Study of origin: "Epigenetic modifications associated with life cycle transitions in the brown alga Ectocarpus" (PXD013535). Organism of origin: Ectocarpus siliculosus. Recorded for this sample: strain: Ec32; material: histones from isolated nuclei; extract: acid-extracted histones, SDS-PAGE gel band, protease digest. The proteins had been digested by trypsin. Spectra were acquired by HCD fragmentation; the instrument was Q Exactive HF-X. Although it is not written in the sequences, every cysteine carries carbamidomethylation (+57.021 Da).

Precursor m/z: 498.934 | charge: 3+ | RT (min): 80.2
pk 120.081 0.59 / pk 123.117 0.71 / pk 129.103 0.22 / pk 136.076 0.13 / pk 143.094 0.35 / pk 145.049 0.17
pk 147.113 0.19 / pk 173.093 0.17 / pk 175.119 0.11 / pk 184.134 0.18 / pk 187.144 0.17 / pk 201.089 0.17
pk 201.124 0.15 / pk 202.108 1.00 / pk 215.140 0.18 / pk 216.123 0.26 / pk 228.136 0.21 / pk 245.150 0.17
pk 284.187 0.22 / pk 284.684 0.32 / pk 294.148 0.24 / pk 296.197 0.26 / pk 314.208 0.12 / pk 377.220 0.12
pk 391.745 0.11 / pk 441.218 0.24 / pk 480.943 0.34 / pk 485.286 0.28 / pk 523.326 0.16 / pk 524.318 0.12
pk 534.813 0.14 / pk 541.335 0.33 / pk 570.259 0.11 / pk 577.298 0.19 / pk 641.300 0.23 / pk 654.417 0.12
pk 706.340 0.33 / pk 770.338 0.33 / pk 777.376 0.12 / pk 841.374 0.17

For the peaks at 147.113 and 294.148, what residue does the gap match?
A difference of 147.035 is observed; it matches methionine (M) with oxidation, residue mass 147.035.

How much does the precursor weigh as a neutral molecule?
(m/z − 1.00728) × 3 = 1493.780 Da.

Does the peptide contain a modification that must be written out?
Yes, this peptide has oxidation on M12.

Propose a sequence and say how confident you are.
- LTVLNIAEAEFM[Oxidation]K 0.99

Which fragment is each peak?
120.081 is Imm-F, 129.103 is y1-H2O, 147.113 is y1, 187.144 is a2, 215.140 is b2, 294.148 is y2, 296.197 is b3-H2O, 314.208 is b3, 377.220 is y3-CH4SO, 441.218 is y3, 523.326 is b5-H2O, 541.335 is b5, 570.259 is y4, 577.298 is y5-CH4SO, 641.300 is y5, 654.417 is b6, 706.340 is y6-CH4SO, 770.338 is y6, 777.376 is y7-CH4SO, 841.374 is y7

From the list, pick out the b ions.
b2, b3, b5 and b6.